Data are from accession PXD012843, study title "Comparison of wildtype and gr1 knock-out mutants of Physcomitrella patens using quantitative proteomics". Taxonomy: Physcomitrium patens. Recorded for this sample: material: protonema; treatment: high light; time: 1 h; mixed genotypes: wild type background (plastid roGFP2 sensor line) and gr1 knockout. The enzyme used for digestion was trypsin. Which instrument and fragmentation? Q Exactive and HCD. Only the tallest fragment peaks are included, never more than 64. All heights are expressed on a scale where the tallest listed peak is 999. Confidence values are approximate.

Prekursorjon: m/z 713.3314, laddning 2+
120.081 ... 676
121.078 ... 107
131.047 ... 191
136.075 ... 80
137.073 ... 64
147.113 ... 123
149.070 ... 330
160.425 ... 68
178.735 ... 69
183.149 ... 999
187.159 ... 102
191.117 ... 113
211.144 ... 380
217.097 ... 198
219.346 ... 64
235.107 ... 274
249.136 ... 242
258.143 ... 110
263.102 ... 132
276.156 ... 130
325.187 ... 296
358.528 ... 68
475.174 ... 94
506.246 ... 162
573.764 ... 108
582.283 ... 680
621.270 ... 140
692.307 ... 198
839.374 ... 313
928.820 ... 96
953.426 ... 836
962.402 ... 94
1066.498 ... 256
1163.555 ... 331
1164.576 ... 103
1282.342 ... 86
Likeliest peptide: FDPLNFADTEEK
Match probability: 0.99
Modified residues: none; Molecular formula: C64H92N14O23; Calculated monoisotopic mass: 1424.6460 Da; Error: +1.6 ppm; Explained intensity: 74%; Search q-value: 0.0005; Protein's organism: Physcomitrium patens
What each peak is: 147.11 [y(1)], 276.16 [y(2)], 506.25 [y(4)], 621.27 [y(5)], 692.31 [y(6)], 839.37 [y(7)], 953.43 [y(8)], 1066.50 [y(9)], 1163.56 [y(10)], 582.28 [y(10)^2], 263.10 [b(2)], 258.14 [y(2)-18], 573.76 [y(10)-17^2], 235.11 [a(2)], 183.15 [internal-PL-28], 211.14 [internal-PL], 325.19 [internal-PLN], 120.08 [imm. F]